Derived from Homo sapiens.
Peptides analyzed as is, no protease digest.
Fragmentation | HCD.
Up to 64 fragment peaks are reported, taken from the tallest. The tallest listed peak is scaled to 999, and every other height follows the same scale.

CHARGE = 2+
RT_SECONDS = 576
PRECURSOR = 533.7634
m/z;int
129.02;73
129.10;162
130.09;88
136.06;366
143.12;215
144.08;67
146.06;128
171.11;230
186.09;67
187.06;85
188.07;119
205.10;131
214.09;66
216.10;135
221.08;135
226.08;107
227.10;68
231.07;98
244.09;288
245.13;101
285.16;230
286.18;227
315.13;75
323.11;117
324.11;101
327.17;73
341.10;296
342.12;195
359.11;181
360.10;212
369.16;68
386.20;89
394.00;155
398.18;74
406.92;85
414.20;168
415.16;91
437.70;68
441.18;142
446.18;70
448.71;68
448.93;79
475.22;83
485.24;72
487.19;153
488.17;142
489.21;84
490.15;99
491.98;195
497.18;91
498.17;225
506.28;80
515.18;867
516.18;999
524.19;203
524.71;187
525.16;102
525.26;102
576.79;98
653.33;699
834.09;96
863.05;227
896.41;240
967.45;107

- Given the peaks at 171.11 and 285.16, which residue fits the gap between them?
  The spacing of 114.05 matches asparagine (N), whose residue mass is 114.04.

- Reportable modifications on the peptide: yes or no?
  No, nothing to report.

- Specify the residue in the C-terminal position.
  E, that is, glutamate.

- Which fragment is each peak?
  m/z 485.24: y4+
m/z 653.33: y6+
m/z 327.17: y6++
m/z 896.41: y8+
m/z 448.71: y8++
m/z 967.45: y9+
m/z 171.11: b2+
m/z 285.16: b3+
m/z 414.20: b4+
m/z 475.22: y9-H2O++
m/z 143.12: a2+
m/z 386.20: a4+
m/z 315.13: int. ANE
m/z 506.28: int. PASHL

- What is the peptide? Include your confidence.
  VANEPASHLE (confident)

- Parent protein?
  Beta-glucuronidase (GUSB, P08236), residues 448 to 457.